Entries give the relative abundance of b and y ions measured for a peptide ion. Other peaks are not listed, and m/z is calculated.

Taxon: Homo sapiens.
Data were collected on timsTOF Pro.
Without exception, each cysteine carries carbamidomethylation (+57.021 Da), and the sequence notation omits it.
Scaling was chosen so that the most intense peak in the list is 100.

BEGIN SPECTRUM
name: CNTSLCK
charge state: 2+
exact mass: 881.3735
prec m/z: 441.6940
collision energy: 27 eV
mz, RA (%), ion
275.0808, 53, b2+
307.1435, 100, y2+
507.2596, 62, y4+
576.2446, 89, b5+
608.3073, 49, y5+
722.3502, 66, y6+
END SPECTRUM

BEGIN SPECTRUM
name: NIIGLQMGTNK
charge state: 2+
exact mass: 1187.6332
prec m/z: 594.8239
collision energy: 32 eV
mz, RA (%), ion
228.1343, 77, b2+
341.2183, 80, b3+
398.2398, 70, b4+
419.2249, 76, y4+
550.2654, 95, y5+
678.3239, 67, y6+
791.4080, 47, y7+
848.4294, 100, y8+
928.4921, 40, b9+
961.5135, 45, y9+
END SPECTRUM

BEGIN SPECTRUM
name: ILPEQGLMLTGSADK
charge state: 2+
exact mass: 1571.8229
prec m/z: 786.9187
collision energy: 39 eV
mz, RA (%), ion
420.2089, 57, y4+
453.2708, 54, b4+
477.2303, 47, y5+
578.2780, 59, y6+
638.3508, 41, b6+
691.3621, 55, y7+
822.4026, 92, y8+
882.4753, 40, b8+
935.4866, 41, y9+
992.5081, 54, y10+
995.5594, 39, b9+
1120.5667, 55, y11+
1249.6093, 34, y12+
1346.6620, 100, y13+
END SPECTRUM

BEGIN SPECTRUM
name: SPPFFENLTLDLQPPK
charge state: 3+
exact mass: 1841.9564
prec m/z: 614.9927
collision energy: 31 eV
mz, RA (%), ion
341.2183, 100, y3+
469.2769, 88, y4+
576.2817, 95, b5+
697.3879, 96, y6+
705.3243, 52, b6+
810.4720, 74, y7+
819.3672, 61, b7+
911.5197, 65, y8+
932.4512, 49, b8+
END SPECTRUM

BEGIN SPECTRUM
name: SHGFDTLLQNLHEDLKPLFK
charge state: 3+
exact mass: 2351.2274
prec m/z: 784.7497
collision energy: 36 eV
mz, RA (%), ion
225.0982, 86, b2+
294.1812, 66, y2+
429.1881, 56, b4+
436.2191, 53, b8++
504.3181, 100, y4+
544.2150, 57, b5+
563.8164, 66, y9++
632.4130, 59, y5+
645.2627, 47, b6+
677.3799, 39, y11++
682.3413, 73, b12++
741.4092, 73, y12++
745.4971, 44, y6+
746.8626, 66, b13++
758.3468, 50, b7+
804.3761, 63, b14++
860.5240, 63, y7+
871.4308, 99, b8+
905.0171, 53, y15++
962.5306, 66, y16++
989.5666, 54, y8+
1030.0339, 38, b18++
1036.0648, 49, y17++
1064.5754, 72, y18++
1126.6255, 31, y9+
1226.6165, 60, b11+
1239.7096, 32, y10+
1353.7526, 29, y11+
END SPECTRUM

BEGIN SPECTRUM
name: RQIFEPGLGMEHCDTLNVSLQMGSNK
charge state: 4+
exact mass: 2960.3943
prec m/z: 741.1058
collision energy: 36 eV
mz, RA (%), ion
386.2110, 62, b6++
398.2510, 100, b3+
405.2092, 77, y4+
536.2497, 81, y5+
664.3083, 62, y6+
674.3621, 79, b5+
828.4363, 39, b7+
835.8743, 80, b14++
864.4244, 27, y8+
886.3982, 50, b15++
982.4371, 55, y17++
998.5418, 41, b9+
999.9617, 93, b17++
END SPECTRUM

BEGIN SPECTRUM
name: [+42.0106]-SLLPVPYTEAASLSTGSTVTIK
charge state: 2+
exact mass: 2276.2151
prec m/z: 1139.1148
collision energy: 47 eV
mz, RA (%), ion
356.2180, 100, b3+
453.2708, 41, b4+
552.3392, 50, b5+
561.3607, 98, y5+
893.4938, 75, y9+
1006.5779, 25, y10+
1042.5455, 33, b9+
1093.6100, 53, y11+
1164.6471, 47, y12+
1235.6842, 16, y13+
1364.7268, 37, y14+
1465.7744, 53, y15+
END SPECTRUM

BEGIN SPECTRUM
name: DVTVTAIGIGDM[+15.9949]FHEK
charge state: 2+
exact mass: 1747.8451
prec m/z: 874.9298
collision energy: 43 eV
mz, RA (%), ion
215.1026, 52, b2+
276.1554, 31, y2+
316.1503, 28, b3+
413.2143, 35, y3+
415.2187, 56, b4+
516.2664, 45, b5+
560.2827, 36, y4+
587.3035, 39, b6+
700.3876, 60, b7+
707.3181, 47, y5+
757.4091, 40, b8+
822.3451, 25, y6+
870.4931, 23, b9+
879.3665, 48, y7+
927.5146, 16, b10+
992.4506, 22, y8+
1049.4720, 100, y9+
1162.5562, 10, y10+
1233.5933, 77, y11+
1334.6409, 32, y12+
1336.6454, 13, b13+
1534.7570, 23, y14+
1602.7468, 27, b15+
END SPECTRUM

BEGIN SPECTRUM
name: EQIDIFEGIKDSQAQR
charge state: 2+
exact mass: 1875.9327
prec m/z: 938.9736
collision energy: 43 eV
mz, RA (%), ion
374.2146, 30, y3+
589.3052, 9, y5+
704.3322, 100, y6+
832.4272, 25, y7+
875.4146, 25, b7+
932.4360, 43, b8+
1002.5327, 5, y9+
1278.6437, 35, y11+
END SPECTRUM

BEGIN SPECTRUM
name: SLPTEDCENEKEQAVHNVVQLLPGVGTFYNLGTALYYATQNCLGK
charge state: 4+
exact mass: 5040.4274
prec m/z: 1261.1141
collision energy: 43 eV
mz, RA (%), ion
591.2919, 45, y5+
609.2846, 100, y10++
820.3982, 47, y7+
891.4353, 74, y8+
1054.4987, 38, y9+
1267.6132, 63, b22++
1311.1571, 52, y24++
1344.6503, 37, b24++
1401.6831, 36, y12+
1473.2191, 41, b27++
END SPECTRUM